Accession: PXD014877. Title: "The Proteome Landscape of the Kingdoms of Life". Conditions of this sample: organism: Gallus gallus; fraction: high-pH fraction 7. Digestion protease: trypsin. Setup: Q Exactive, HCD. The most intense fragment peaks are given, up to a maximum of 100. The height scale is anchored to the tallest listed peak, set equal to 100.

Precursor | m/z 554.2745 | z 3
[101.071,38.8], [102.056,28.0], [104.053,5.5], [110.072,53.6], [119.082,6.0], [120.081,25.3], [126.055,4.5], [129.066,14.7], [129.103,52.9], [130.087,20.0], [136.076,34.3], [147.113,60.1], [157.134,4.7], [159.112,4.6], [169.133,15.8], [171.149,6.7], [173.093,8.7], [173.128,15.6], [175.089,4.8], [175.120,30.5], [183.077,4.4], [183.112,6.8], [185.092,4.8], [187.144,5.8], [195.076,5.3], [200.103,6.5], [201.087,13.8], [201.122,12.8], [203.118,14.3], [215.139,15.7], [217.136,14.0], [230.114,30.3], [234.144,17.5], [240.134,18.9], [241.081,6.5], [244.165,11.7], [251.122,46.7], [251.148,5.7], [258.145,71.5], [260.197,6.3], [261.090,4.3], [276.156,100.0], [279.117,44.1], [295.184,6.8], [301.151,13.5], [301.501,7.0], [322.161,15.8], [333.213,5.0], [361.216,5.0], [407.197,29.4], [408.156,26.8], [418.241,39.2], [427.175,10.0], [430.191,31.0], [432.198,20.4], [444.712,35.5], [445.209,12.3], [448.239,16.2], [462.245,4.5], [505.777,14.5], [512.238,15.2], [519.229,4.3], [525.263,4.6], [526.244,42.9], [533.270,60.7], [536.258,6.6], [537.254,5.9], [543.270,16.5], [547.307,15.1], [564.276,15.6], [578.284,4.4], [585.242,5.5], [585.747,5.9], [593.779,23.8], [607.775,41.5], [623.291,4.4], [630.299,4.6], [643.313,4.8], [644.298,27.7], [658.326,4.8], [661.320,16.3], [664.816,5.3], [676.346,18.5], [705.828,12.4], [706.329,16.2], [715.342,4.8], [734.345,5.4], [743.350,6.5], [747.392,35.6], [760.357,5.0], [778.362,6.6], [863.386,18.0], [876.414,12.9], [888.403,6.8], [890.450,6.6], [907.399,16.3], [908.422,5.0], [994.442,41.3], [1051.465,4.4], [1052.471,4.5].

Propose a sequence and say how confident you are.
TQAEINQEAEVDVSK
Posterior probability: 0.99

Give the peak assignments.
101.07 immonium Q; 102.06 immonium E; 129.10 y1-H2O; 130.09 y1-NH3; 147.11 y1; 230.11 b2; 234.14 y2; 301.15 b3; 333.21 y3; 430.19 b4; 448.24 y4; 525.26 b5-H2O; 526.24 b5-NH3; 543.27 b5; 547.31 y5; 676.35 y6; 747.39 y7; 876.41 y8

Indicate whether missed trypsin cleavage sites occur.
None.

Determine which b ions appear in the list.
b2, b3, b4 and b5.

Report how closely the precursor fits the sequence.
Using the theoretical m/z of 554.2723, one obtains an error of +3.9 ppm.